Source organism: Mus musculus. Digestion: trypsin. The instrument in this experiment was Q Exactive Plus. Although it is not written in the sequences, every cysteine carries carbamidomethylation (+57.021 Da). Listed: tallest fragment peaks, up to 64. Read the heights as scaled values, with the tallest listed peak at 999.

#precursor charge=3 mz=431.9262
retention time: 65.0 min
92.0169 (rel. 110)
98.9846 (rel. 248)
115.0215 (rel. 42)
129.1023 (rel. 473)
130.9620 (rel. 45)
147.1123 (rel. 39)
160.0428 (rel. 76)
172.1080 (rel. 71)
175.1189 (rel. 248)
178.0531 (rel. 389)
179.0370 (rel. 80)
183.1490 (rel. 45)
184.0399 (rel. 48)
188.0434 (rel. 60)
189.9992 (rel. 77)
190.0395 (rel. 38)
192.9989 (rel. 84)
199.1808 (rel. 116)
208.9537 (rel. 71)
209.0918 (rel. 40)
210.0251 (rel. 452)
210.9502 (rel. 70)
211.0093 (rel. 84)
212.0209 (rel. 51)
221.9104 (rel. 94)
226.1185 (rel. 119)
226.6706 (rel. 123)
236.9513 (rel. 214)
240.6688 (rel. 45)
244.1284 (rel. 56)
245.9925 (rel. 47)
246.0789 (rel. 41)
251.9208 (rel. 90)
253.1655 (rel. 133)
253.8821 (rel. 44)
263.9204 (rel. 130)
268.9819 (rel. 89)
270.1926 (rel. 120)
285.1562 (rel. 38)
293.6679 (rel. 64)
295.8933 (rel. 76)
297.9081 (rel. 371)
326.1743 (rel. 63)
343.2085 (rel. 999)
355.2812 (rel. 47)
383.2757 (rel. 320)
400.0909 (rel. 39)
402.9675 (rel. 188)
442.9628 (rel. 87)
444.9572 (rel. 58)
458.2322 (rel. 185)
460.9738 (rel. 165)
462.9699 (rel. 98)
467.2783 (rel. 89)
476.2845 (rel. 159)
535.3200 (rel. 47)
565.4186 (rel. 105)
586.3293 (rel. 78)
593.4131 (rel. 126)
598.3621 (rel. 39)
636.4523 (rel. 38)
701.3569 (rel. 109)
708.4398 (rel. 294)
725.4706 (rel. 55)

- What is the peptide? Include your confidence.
  LRLPLDKDPAR [99%]

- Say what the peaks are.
  172.1080 y3++ | 175.1189 y1 | 240.6688 b4++ | 253.1655 b2-NH3 | 270.1926 b2 | 285.1562 y5-NH3++ | 293.6679 y5++ | 343.2085 y3 | 355.2812 a3 | 383.2757 b3 | 458.2322 y4 | 467.2783 b8-H2O++ | 476.2845 b8++ | 565.4186 a5 | 586.3293 y5 | 593.4131 b5 | 701.3569 y6 | 708.4398 b6

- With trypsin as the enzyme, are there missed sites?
  The peptide has 2, after R2 and K7.

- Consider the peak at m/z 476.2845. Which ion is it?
  m/z 476.2845 is identified as b8++, representing the first 8 residues (LRLPLDKD), charge 2+.

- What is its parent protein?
  Plectin (Plec, Q9QXS1), residues 1152 to 1162.

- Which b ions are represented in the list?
  b2, b3, b4, b5, b6 and b8.